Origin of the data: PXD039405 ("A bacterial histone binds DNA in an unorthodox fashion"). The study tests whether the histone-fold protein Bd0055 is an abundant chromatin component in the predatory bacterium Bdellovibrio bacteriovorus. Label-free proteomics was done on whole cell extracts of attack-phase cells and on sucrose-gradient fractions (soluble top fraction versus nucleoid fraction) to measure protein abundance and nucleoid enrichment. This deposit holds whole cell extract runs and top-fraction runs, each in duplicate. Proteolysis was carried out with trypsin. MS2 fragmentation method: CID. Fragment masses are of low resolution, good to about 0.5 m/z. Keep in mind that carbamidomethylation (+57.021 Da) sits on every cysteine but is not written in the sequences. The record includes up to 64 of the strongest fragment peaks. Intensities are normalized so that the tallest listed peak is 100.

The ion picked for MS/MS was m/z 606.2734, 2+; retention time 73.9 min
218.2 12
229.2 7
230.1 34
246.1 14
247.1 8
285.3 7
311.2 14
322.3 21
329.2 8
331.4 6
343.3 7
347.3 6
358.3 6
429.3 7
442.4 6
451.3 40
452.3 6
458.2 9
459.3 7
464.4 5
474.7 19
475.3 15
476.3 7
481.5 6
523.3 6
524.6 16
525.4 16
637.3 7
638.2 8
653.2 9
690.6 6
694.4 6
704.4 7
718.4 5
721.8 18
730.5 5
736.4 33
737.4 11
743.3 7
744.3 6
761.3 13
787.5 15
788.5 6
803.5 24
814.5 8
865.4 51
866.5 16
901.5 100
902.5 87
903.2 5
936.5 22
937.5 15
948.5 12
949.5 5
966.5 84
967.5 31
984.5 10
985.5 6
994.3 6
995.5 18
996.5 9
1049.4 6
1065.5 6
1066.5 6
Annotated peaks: 322.3 (y2) | 451.3 (y3) | 736.4 (y6) | 865.4 (y7) | 966.5 (y8) | 246.1 (b2) | 347.3 (b3) | 761.3 (b7) | 718.4 (y6-18) | 948.5 (y8-18) | 229.2 (b2-17) | 329.2 (b3-18) | 458.2 (b4-18) | 743.3 (b7-18) | 218.2 (a2) | 452.3 (y3 13C) | 737.4 (y6 13C) | 866.5 (y7 13C) | 967.5 (y8 13C)
Possible identities:
* NMTEEGVEFR: 0.99
Modifications: none | Calculated mass: 1210.5288 Da | Mass error: +2.8 ppm | Cleavages seen: 5 of 9 | Neutral mass: 1210.532 Da